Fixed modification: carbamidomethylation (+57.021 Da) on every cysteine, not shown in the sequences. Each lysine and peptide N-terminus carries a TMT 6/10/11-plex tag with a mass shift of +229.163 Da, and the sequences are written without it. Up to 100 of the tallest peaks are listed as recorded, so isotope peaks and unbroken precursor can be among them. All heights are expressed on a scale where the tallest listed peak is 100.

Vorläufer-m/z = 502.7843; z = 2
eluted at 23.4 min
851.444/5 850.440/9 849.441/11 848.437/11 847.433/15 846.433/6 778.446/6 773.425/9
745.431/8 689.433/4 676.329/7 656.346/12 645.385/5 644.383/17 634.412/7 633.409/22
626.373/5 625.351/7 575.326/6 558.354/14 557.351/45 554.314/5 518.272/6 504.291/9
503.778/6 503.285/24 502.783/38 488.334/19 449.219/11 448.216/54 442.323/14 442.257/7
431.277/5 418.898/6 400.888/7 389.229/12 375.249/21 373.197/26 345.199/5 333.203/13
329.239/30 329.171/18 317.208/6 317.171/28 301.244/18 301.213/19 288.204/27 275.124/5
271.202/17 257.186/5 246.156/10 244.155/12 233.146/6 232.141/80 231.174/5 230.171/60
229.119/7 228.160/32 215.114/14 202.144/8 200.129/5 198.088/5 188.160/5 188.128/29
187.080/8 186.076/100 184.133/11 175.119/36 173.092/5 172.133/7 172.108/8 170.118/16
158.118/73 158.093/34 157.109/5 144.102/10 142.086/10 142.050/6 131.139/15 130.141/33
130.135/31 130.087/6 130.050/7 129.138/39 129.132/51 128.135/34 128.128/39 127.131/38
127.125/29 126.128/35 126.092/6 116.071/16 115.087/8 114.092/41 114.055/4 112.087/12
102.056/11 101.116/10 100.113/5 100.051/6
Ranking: {"VLDSEGR": 0.98}
Modified residues: only the fixed ones | Molecular formula: C39[13C]4H74N11[15N]O15 | Calculated mass: 1003.5501 Da | Measured neutral mass: 1003.554 Da
Explained peaks:
* 175.119 = y1 +R
* 232.141 = y2 +G
* 448.216 = y4 +SE
* 676.329 = y6 +LD
* 329.239 = b1 +V
* 442.323 = b2 +L
* 557.351 = b3 +D
* 644.383 = b4 +S
* 773.425 = b5 +E
* 157.109 = y1-H2O
* 158.093 = y1-NH3
* 215.114 = y2-NH3
* 626.373 = b4-H2O
* 301.244 = a1
* 745.431 = a5
* 502.783 = p(2+)
* 102.056 = E immonium
* 112.087 = R-NH3 immonium
* 230.171 = whole tag
* 126.128 = tag reporter
* 127.125 = tag reporter
* 127.131 = tag reporter
* 128.128 = tag reporter
* 128.135 = tag reporter
* 129.132 = tag reporter
* 129.138 = tag reporter
* 130.135 = tag reporter
* 130.141 = tag reporter
* 131.139 = tag reporter
* 231.174 = whole tag M+1
* 233.146 = y2 M+1
* 449.219 = y4 M+1
* 503.285 = p(2+) M+1
* 558.354 = b3 M+1
* 645.385 = b4 M+1

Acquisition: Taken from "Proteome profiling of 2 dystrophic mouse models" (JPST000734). This one is from Mus musculus. Sample details: strain: C57BL/6 background; material: tibialis anterior muscle; health: mixed: healthy and Duchenne muscular dystrophy models; multiplexed genotypes: wild type, mdx, mdx52 (3 mice each); fraction: IEF fraction 36. Protease used: trypsin. How were the spectra acquired? On Q Exactive, using HCD.